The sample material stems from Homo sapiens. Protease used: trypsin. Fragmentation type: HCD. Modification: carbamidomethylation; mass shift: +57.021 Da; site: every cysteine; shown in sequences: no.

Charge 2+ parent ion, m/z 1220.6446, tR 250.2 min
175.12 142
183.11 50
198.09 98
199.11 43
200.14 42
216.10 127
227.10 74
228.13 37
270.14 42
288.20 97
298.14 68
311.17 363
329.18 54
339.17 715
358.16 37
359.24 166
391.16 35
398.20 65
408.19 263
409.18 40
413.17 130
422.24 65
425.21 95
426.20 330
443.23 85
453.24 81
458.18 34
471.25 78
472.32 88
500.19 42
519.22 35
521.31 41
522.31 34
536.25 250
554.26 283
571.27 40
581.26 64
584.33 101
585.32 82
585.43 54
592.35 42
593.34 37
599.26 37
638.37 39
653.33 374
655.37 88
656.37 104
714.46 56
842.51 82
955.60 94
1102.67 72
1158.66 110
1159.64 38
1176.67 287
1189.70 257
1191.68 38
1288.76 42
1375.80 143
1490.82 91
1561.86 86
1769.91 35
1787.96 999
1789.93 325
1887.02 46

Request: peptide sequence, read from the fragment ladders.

The precursor appears at m/z 1220.6446 with charge 2+; its neutral mass is 2439.275 Da.

y series, C-terminal end first, starting from the mass of water plus a proton (19.018):
y1 175.12: +156.10 = R
y2 288.20: +113.08 = L/I
y3 359.24: +71.04 = A
y4 472.32: +113.08 = L/I
y6 714.46: +242.14 = a gap (could be E + L/I, or K + N, in either order)
y7 842.51: +128.05 = Q
y8 955.60: +113.09 = L/I
y9 1102.67: +147.07 = F
y10 1189.70: +87.03 = S
y11 1288.76: +99.06 = V
y12 1375.80: +87.04 = S
y13 1490.82: +115.02 = D
y14 1561.86: +71.04 = A
y16 1787.96: +226.10 = a gap (could be E + P, in either order)
y17 1887.02: +99.06 = V
From the last y ion to the whole peptide (MH+): 553.26 = unidentified residues

b fragments, read from the N-terminus, starting with one proton (1.007):
b? 339.17: +338.16 = unidentified residues
b? 426.20: +87.03 = S
b? 554.26: +128.06 = Q
b? 653.33: +99.07 = V

The steps fix [338.16 Da]SQV[226.10 Da]ADSVSFLQ[242.14 Da]LALR, where a mass stands for residues that they leave open. Mass does not tell L from I, so L stands for either.

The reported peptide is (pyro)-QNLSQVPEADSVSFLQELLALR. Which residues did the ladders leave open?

- (pyro)-QNL: calculated 338.159, observed 338.16
- PE: calculated 226.095, observed 226.10
- EL: calculated 242.127, observed 242.14
Whole peptide: calculated 2439.265 Da, measured 2439.275.

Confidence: confident, 99%
Interpreted peaks: 175.12 y1 | 198.09 a2 | 199.11 internal PE-CO | 200.14 internal NL-CO | 216.10 internal SQ | 227.10 internal PE | 228.13 internal NL | 288.20 y2 | 298.14 internal PEA | 311.17 a3 | 329.18 internal LSQ | 339.17 b3 | 359.24 y3 | 398.20 a4 | 408.19 b4-H2O | 413.17 internal PEAD | 426.20 b4 | 443.23 internal NLSQ | 472.32 y4 | 536.25 b5-H2O | 554.26 b5 | 599.26 internal PEADSV | 653.33 b6 | 714.46 y6 | 842.51 y7 | 955.60 y8 | 1102.67 y9 | 1189.70 y10 | 1288.76 y11 | 1375.80 y12 | 1490.82 y13 | 1561.86 y14 | 1787.96 y16 | 1887.02 y17